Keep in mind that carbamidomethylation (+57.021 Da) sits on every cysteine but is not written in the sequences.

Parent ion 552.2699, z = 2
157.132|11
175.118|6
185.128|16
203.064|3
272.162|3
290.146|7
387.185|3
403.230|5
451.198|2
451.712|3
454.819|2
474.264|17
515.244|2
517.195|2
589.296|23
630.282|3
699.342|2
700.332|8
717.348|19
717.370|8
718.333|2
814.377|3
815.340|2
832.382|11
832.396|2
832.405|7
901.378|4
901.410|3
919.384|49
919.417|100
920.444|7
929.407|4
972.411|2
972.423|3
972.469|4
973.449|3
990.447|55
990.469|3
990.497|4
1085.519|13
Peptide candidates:
#1 IASDQDALDR: almost certain, 99%
PTMs: none; Molecular formula: C44H74N14O19; Backbone bonds with an ion: 9 of 9; Observed mass: 1102.525 Da
Assigned peaks:
175.118  y1
290.146  y2
403.230  y3
474.264  y4
589.296  y5
717.348  y6
832.382  y7
919.417  y8
990.447  y9
185.128  b2
272.162  b3
387.185  b4
515.244  b5
630.282  b6
929.407  b9
699.342  y6-H2O
700.332  y6-NH3
814.377  y7-H2O
815.340  y7-NH3
901.410  y8-H2O
451.198  y8-H2O²⁺
972.423  y9-H2O
157.132  a2
203.064  internal-SD

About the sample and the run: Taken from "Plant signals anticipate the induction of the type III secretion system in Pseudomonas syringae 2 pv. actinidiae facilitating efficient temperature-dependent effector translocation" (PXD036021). The sample under study is from Pseudomonas syringae. Sample details: material: culture supernatant (secretome); medium: hrp-inducing minimal medium (HIM). The protease here was trypsin. The spectra were recorded on TripleTOF 5600.